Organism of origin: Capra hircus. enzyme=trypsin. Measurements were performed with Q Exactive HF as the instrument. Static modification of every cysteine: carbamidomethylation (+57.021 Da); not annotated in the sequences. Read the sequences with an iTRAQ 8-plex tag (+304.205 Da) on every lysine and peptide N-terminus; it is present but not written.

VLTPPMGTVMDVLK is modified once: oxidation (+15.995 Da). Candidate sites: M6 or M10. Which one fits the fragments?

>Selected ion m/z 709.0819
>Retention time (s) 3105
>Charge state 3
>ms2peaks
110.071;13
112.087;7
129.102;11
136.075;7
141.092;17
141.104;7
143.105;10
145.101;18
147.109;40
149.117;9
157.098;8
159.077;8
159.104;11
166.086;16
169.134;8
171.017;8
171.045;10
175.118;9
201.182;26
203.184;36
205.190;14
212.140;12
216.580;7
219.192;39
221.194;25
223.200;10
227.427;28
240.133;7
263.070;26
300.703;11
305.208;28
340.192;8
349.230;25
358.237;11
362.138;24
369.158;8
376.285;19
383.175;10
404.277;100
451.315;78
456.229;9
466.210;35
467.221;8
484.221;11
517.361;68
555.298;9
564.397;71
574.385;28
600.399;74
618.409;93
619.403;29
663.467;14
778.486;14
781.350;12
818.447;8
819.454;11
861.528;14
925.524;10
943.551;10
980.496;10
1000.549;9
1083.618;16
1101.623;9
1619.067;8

Evidence: y5 at 925.524, b6 at 943.551 and b8 at 1101.623. Fits M10. Does not fit M6. The peptide is VLTPPMGTVM[Oxidation]DVLK; the site is M10.

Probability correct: 90%
Peaks accounted for:
  159.08 GT internal
  263.07 M[Oxidation]D internal
  305.21 tag ion
  362.14 VM[Oxidation]D internal
  376.29 a1
  404.28 b1
  451.32 y1
  484.22 PPMGT internal
  517.36 b2
  564.40 y2
  600.40 b3-H2O
  618.41 b3
  663.47 y3
  778.49 y4
  861.53 y5-CH4SO
  925.52 y5
  943.55 b6
  1083.62 b8-H2O
  1101.62 b8